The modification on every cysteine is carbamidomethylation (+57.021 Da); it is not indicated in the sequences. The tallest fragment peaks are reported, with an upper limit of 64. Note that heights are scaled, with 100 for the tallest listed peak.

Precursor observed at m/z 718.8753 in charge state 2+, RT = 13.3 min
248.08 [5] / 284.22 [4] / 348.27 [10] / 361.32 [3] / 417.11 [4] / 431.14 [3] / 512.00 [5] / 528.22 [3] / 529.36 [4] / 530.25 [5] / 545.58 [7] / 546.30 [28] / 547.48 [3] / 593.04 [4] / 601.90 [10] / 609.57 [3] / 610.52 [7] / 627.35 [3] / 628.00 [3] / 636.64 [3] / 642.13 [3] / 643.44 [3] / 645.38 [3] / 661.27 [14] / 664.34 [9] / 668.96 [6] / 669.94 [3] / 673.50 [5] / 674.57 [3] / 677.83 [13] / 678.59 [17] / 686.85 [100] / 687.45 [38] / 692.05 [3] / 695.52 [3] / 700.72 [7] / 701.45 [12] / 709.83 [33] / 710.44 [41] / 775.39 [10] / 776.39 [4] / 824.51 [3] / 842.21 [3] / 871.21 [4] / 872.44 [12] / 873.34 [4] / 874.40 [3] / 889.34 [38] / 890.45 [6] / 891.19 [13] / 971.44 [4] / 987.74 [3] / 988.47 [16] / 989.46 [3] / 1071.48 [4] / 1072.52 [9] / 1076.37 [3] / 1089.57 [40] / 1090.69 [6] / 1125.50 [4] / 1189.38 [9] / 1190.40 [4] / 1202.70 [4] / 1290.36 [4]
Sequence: M[+15.9949]SITVNNN[+0.9840]GKITK - 0.99
Calculated monoisotopic mass: 1435.7341 Da | Error: +1.4 ppm | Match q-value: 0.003
Interpreted peaks: {"y2": 248.08, "y3": 361.32, "y5": 546.30, "y6": 661.27, "y7": 775.39, "y8": 889.34, "y9": 988.47, "y10": 1089.57, "y11": 1202.70, "y11++": 601.90, "b3": 348.27, "b8": 891.19, "b10": 1076.37, "b11": 1189.38, "y5-H2O": 528.22, "y5-NH3": 529.36, "y6-H2O": 643.44, "y8-NH3": 872.44, "y9-NH3": 971.44, "y10-H2O": 1071.48, "y10-NH3": 1072.52, "b4-H2O": 431.14, "b5-H2O": 530.25, "precursor-H2O++": 709.83, "y5 iso1": 547.48, "y8 iso1": 890.45, "y9 iso1": 989.46, "y10 iso1": 1090.69, "b11 iso1": 1190.40}

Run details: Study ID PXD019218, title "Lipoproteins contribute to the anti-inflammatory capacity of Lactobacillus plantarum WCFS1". The specimen is from Lactiplantibacillus plantarum WCFS1. Sample details: strain: WCFS1; material: culture supernatant proteins; medium: chemically defined medium; extract: TCA precipitation, SDS-PAGE gel slices; genotype: lgt deletion mutant; fraction: gel slice 5. Proteins were digested with trypsin. Instrument = LTQ Orbitrap; fragmentation = CID. MS2 resolution: low (0.5 m/z tolerance).